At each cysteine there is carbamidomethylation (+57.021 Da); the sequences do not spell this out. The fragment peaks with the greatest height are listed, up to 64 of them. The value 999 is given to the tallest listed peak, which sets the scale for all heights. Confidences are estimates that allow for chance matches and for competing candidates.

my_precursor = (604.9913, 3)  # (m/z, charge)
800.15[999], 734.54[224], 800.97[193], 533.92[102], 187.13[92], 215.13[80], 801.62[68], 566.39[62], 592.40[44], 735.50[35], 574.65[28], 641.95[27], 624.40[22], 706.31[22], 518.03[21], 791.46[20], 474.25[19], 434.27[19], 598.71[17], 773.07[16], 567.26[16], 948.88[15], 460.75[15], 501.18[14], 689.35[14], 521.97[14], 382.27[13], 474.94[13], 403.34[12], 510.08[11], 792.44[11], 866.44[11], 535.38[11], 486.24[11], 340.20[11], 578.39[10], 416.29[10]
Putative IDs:
#1 TIMGGAVHVPGNLFFPR, probability 99%
Modified residues: none; Chemical formula: C84H129N23O20S; Monoisotopic mass: 1811.9505 Da; Precursor error: +0.9 ppm; Cleavages seen: 6 of 16; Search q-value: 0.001; Protein match: Inosineuridine preferring nucleoside hydrolase family protein (ACA1_101060, L8GG65); Species: Acanthamoeba castellanii; Precursor neutral mass: 1811.952 Da; Peptide ends: one end was not made by the enzyme; Order taken from the database: T1-I2, G5-A6, H8-L13, F14-R17
Annotated peaks: y(4) = 566.39, y(10)^2+ = 592.40, y(11)^2+ = 641.95, y(13)^2+ = 706.31, y(14)^2+ = 734.54, y(15)^2+ = 800.15, y(15)^3+ = 533.92, b(2) = 215.13, b(13)^2+ = 624.40, a(2) = 187.13, y(4) M+1 = 567.26

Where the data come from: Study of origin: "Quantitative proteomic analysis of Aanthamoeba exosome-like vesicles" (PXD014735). Organism: Acanthamoeba castellanii. Conditions of this sample: strain: ATCC 30010; material: extracellular vesicles from culture supernatant; medium: PYG medium (proteose peptone yeast extract glucose); extract: exosome-like vesicle protein, trypsin digest, desalted. Peptides were produced with trypsin as the protease. Recorded with CID fragmentation (instrument: LTQ Orbitrap). Fragment m/z values are accurate only to about 0.5.